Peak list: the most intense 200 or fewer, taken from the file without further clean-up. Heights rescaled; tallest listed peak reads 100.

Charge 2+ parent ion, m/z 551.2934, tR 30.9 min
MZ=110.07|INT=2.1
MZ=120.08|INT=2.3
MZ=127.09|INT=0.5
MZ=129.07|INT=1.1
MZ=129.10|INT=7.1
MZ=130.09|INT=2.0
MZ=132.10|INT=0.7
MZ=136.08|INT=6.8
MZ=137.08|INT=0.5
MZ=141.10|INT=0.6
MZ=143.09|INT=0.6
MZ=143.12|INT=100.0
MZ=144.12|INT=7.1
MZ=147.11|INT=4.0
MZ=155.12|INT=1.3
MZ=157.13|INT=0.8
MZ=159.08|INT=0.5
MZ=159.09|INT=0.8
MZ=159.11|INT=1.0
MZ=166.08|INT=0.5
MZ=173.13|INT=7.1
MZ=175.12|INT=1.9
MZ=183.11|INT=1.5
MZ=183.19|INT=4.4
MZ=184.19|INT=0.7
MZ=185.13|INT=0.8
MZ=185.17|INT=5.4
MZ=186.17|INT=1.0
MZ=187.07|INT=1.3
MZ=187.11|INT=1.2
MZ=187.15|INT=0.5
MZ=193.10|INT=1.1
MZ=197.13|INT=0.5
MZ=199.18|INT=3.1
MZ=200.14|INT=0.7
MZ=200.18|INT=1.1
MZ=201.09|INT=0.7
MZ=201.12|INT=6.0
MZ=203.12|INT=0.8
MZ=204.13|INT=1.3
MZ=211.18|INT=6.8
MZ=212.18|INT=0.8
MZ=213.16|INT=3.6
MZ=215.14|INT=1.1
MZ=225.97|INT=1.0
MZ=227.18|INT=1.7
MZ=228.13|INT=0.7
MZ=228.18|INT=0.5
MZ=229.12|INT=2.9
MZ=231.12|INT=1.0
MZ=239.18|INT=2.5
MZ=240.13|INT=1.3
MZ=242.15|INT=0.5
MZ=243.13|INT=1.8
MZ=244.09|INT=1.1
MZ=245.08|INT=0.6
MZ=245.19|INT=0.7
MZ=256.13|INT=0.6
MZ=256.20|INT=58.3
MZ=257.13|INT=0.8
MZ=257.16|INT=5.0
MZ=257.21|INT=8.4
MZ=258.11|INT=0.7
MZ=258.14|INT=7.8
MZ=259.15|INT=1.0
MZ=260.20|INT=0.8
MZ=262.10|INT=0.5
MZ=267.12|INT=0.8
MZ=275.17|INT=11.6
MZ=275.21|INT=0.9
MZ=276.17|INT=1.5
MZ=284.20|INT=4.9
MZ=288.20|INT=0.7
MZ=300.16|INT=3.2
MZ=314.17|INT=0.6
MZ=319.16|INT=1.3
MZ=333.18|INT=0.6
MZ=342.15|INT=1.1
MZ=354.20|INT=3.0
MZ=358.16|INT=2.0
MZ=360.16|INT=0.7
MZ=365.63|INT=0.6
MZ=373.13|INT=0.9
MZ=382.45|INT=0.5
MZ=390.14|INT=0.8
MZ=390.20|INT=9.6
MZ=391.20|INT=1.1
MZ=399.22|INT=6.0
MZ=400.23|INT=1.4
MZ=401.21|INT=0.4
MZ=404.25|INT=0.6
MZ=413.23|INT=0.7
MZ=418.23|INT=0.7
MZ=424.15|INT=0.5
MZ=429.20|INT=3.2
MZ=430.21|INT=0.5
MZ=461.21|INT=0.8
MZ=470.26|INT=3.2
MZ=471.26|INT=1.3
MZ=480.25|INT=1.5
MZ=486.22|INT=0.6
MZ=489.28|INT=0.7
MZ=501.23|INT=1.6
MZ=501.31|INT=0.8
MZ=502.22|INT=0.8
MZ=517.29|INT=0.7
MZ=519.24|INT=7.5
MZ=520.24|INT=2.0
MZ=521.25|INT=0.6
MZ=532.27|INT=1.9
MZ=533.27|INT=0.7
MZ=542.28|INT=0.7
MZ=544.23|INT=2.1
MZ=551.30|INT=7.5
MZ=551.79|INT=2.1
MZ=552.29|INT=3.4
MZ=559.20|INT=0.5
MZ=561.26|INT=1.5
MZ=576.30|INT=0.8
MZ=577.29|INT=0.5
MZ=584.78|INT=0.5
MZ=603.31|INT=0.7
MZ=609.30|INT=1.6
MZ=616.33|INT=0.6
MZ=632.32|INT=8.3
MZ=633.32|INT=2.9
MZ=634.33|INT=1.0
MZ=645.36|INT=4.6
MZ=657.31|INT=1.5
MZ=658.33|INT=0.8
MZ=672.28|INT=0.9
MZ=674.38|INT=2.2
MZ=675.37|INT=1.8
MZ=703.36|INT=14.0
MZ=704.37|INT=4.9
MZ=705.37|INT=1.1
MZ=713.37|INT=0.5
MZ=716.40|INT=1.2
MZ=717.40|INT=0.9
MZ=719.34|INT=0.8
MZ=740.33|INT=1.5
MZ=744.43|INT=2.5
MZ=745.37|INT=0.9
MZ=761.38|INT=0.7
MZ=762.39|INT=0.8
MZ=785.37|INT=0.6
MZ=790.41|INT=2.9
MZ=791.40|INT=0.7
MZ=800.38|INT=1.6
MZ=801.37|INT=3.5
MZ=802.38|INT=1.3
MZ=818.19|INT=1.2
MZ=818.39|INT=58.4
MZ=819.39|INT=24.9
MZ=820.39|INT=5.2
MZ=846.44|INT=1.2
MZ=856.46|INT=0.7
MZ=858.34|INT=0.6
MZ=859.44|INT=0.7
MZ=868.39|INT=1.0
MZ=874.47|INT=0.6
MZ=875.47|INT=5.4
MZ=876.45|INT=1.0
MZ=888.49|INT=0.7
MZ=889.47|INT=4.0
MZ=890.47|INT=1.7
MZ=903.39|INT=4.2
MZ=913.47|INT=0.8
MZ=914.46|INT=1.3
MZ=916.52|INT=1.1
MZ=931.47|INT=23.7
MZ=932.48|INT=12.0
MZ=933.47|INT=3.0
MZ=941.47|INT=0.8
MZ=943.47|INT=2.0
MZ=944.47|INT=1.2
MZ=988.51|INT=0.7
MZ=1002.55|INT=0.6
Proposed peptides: {"(+57.02)-LLDALEDQK": "very likely, 85%"}
Molecular formula: C47H80N12O18 | Monoisotopic mass: 1100.5714 Da | Backbone bonds with an ion: 8 of 8 | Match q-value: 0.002 | Neutral mass: 1100.572 Da | Order taken from the database: none
Assignments:
y1-18: 129.10
y1-17: 130.09
a1: 143.12
a1 M+1: 144.12
y1: 147.11
int AL-28: 157.13
int DA-28: 159.08
int AL: 185.13
int DA: 187.07
int LD-28: 201.12
int LE-28: 215.14
int LD: 229.12
int LE: 243.13
int DQ: 244.09
int ED: 245.08
a2: 256.20
y2-18: 257.16
a2 M+1: 257.21
y2-17: 258.14
y2-17 M+1: 259.15
y2: 275.17
y2 M+1: 276.17
b2: 284.20
int LDA: 300.16
int ALE: 314.17
int LED: 358.16
y3: 390.20
y3 M+1: 391.20
b3: 399.22
b3 M+1: 400.23
int DALE: 429.20
int DALE M+1: 430.21
b4: 470.26
b4 M+1: 471.26
int LEDQ: 486.22
y4-18: 501.23
y4-17: 502.22
y4: 519.24
y4 M+1: 520.24
y4 M+2: 521.25
precursor^2: 551.30
y5: 632.32
y5 M+1: 633.32
y5 M+2: 634.33
y6: 703.36
y6 M+1: 704.37
y6 M+2: 705.37
y7-18: 800.38
y7-17: 801.37
y7-17 M+1: 802.38
y7: 818.39
y7 M+1: 819.39
y7 M+2: 820.39
y8-18: 913.47
y8: 931.47
y8 M+1: 932.48

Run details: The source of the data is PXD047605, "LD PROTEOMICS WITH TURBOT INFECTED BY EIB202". Organism(s): Scophthalmus maximus. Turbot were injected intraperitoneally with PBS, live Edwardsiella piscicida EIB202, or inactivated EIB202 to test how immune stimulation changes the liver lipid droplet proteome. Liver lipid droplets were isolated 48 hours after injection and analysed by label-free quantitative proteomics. Recorded for this sample: material: liver lipid droplets; time: 48 hours post-injection; treatment: PBS injection (control). Digest: trypsin. The instrument was Q Exactive HF, and the fragmentation method was HCD.